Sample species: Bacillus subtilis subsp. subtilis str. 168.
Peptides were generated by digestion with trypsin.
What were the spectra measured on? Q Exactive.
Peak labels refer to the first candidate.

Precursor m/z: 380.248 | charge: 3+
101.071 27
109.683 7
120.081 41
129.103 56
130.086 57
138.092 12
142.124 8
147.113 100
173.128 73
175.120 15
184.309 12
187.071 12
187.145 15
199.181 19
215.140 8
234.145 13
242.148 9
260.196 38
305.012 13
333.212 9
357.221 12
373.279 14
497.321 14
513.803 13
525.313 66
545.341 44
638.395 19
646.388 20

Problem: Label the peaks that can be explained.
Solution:
- 147.113: y1+ +K
- 260.196: y2+ +I
- 373.279: y3+ +I
- 187.145: y3++
- 357.221: b3+ +TVR
- 525.313: b5+ +PA
- 638.395: b6+ +L
- 129.103: y1-H2O+
- 130.086: y1-NH3+
- 173.128: a2+
- 497.321: a5+
- 242.148: LQ internal
- 101.071: Imm-Q

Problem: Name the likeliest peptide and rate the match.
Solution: {"TVRPALQIIK": "very high"}

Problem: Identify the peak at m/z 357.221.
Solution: The identity of the m/z 357.221 peak is b3+: the first 3 residues (TVR), charge 1+.

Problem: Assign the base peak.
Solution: m/z 147.113, ion y1+, the last residue (K), charge 1+.

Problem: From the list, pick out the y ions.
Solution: y1, y2 and y3.

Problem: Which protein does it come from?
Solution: Phosphate acetyltransferase (pta, P39646), residues 132 to 141.